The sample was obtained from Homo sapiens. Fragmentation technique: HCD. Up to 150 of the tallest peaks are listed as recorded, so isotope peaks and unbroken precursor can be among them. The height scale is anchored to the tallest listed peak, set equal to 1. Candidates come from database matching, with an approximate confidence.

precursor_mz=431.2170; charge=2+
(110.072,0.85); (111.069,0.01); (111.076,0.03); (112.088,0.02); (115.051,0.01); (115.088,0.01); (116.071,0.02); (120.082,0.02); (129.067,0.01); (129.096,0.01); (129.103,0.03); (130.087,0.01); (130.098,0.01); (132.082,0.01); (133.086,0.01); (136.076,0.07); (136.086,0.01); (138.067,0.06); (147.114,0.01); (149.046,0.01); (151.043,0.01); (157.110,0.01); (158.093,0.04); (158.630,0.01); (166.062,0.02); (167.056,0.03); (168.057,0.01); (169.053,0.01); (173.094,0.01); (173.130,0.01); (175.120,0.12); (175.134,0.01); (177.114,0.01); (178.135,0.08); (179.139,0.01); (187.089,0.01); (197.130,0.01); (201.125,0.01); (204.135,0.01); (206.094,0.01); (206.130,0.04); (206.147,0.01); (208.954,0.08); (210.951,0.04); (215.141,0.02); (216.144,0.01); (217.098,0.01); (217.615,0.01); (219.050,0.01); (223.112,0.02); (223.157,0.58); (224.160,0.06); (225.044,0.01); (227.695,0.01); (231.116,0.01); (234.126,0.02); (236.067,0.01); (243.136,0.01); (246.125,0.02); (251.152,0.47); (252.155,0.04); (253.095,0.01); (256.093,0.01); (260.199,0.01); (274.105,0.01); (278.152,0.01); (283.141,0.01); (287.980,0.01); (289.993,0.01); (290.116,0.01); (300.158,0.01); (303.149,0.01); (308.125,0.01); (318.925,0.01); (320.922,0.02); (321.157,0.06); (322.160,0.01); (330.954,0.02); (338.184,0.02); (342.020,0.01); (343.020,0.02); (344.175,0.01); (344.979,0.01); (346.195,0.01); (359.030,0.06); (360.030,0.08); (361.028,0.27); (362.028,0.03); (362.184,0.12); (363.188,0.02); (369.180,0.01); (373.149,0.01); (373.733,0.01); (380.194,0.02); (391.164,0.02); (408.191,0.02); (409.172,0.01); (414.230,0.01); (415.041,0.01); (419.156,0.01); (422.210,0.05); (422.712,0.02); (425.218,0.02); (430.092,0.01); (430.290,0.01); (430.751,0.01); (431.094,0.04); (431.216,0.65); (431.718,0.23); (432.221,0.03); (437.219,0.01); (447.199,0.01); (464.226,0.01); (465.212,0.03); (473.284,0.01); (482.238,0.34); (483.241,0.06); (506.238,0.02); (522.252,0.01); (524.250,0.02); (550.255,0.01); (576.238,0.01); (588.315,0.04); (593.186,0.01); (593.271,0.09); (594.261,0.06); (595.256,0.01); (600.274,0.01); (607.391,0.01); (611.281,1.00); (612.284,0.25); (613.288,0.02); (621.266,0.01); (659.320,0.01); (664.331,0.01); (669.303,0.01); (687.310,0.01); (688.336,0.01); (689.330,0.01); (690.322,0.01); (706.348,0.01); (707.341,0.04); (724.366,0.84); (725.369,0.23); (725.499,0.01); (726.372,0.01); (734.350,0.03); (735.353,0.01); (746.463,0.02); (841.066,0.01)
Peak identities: 611.281: y5, 110.072: imm(H), 724.366: y6, 431.216: precursor^2+, 223.157: a2, 251.152: b2, 482.238: y4, 612.284: y5 13C, 725.369: y6 13C, 431.718: precursor^2+ 13C, 175.120: y1, 362.184: b3-18, 593.271: y5-18, 136.076: imm(Y), 483.241: y4 13C, 224.160: a2 13C, 321.157: y2-17, 422.210: precursor-18^2+, 158.093: y1-17, 252.155: b2 13C, 707.341: y6-17, 111.076: imm(H) 13C, 432.221: precursor^2+ 13C2, 465.212: y4-17, 524.250: b5, 422.712: precursor-18^2+ 13C, 363.188: b3-18 13C, 380.194: b3, 215.141: internal-LE-28, 506.238: b5-18, 613.288: y5 13C2, 112.088: imm(R-17), 338.184: y2, 408.191: y3-17, 425.218: y3, 726.372: y6 13C2, 669.303: b6-18, 243.136: internal-LE, 464.226: y4-18, 687.310: b6, 659.320: a6, 322.160: y2-17 13C, 274.105: internal-EGS, 290.116: internal-GSY-18, 256.093: internal-EGS-18, 437.219: b4, 308.125: internal-GSY, 300.158: internal-LEG, 157.110: y1-18, 216.144: internal-LE-28 13C
ID: HLEGSYR (near certain)
Mods: none
Precursor mass error: +6.2 ppm
Matched intensity: 81%
Bond coverage: 6 of 6
Protein: Cingulin-like protein 1 (CGNL1, Q0VF96)
Position in protein: 1135-1141
Organism: Homo sapiens
Measured neutral mass: 860.419 Da